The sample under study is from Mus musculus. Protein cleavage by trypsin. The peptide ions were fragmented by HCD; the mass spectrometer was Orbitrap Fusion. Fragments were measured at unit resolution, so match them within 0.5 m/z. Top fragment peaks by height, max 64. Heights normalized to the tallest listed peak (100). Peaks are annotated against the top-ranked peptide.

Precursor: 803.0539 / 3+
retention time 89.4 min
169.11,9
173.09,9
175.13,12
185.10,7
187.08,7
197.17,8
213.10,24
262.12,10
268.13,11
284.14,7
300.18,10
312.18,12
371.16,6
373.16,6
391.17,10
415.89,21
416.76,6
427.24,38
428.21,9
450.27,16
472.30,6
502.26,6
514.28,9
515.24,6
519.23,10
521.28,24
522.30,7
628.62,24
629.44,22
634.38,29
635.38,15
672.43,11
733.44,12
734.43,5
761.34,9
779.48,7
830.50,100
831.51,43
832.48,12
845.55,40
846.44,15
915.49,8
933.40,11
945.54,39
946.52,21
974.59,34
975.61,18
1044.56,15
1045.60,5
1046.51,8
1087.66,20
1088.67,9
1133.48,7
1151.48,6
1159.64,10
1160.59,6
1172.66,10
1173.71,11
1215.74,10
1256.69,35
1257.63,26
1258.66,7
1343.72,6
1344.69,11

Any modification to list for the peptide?
No modification to report.

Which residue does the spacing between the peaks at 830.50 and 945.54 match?
The match is aspartate (D): gap 115.04, residue mass 115.03.

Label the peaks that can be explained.
175.13 y1 +R, 450.27 y3 +FQ, 521.28 y4 +A, 634.38 y5 +L, 733.44 y6 +V, 830.50 y7 +P, 415.89 y7 2+, 945.54 y8 +D, 1044.56 y9 +V, 1159.64 y10 +D, 1256.69 y11 +P, 1343.72 y12 +S, 672.43 y12 2+, 173.09 b2 +AT, 373.16 b4 +IS, 187.08 b4 2+, 761.34 b8, 1151.48 b12, 268.13 b3-H2O, 933.40 b10-H2O, 1133.48 b12-H2O, 522.30 y4 13C, 635.38 y5 13C, 734.43 y6 13C, 831.51 y7 13C, 946.52 y8 13C, 1045.60 y9 13C, 1160.59 y10 13C, 1257.63 y11 13C

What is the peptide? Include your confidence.
ATISDSADCSLSPDVDPVLAFQR - secure, 99%

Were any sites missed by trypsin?
Count: 0.

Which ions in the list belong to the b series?
b2, b4, b8 and b12.

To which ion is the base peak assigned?
m/z 830.50 is labelled y7, which refers to the last 7 residues (PVLAFQR), charge 1+.